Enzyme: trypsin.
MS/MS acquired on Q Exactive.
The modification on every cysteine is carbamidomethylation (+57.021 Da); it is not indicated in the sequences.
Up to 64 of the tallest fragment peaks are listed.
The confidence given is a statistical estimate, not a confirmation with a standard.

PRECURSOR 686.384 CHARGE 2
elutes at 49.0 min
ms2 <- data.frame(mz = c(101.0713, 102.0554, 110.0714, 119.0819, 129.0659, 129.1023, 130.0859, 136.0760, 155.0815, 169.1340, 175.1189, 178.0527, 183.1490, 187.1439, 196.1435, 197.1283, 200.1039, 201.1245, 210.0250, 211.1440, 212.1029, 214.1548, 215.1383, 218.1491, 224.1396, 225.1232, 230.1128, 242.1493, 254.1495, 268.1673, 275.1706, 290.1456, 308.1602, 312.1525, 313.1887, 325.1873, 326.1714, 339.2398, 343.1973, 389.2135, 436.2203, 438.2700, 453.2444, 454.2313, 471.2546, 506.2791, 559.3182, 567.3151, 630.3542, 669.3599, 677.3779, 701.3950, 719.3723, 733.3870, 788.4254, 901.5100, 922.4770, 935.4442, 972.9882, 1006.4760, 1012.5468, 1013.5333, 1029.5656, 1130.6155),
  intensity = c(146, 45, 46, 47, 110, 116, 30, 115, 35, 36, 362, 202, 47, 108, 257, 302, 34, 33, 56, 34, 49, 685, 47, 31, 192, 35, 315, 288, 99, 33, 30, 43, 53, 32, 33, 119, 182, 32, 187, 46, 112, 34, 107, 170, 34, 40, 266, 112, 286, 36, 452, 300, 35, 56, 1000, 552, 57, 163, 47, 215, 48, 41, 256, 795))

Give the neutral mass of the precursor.
Neutral mass = 2 × (m/z − 1.00728) = 1370.753 Da.

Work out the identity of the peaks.
175.1189  y1 +R
290.1456  y2 +D
389.2135  y3 +V
559.3182  y5 +GL
630.3542  y6 +A
701.3950  y7 +A
788.4254  y8 +S
901.5100  y9 +L
1029.5656  y10 +Q
1130.6155  y11 +T
242.1493  b2 +QI
343.1973  b3 +T
471.2546  b4 +Q
1012.5468  y10-NH3
506.2791  y10-H2O++
224.1396  b2-H2O
225.1232  b2-NH3
325.1873  b3-H2O
326.1714  b3-NH3
453.2444  b4-H2O
454.2313  b4-NH3
567.3151  b5-NH3
101.0713  a1
214.1548  a2
677.3779  parent-H2O++
129.0659  int(AG)
187.1439  int(IT-CO)
197.1283  int(IT-H2O)
200.1039  int(AAG)
201.1245  int(LS)
212.1029  int(TQ-H2O)
215.1383  int(IT)
230.1128  int(TQ)
313.1887  int(AAGL)

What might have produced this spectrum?
1) QITQLSAAGLVDR: 99%

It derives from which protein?
MarR family transcriptional regulator (RAM_46965, A0A9R0P7P2), residues 75 to 87.

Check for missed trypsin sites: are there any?
None.